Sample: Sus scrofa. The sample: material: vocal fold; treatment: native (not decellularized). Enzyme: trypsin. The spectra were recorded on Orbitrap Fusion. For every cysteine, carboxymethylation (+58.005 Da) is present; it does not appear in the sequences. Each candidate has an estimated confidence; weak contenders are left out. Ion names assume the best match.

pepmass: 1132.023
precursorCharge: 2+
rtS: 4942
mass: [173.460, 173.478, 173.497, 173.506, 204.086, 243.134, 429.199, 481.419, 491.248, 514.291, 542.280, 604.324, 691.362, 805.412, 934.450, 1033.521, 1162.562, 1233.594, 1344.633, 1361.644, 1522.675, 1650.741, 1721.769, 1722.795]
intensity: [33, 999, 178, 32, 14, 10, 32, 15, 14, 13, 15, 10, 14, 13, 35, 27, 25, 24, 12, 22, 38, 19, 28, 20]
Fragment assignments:
243.134	b2
429.199	b4
491.248	y4
514.291	a5
542.280	b5
604.324	y5
691.362	y6
805.412	y7
934.450	y8
1033.521	y9
1162.562	y10
1233.594	y11
1344.633	y12-NH3
1361.644	y12
1522.675	y13
1650.741	y14
1721.769	y15
ID: LEADIAQCQAEVENSIQESK
Estimated confidence: almost certain, 99%
Calculated mass: 2262.0322 Da
Bond coverage: 14 of 19
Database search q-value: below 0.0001
Neutral mass: 2262.031 Da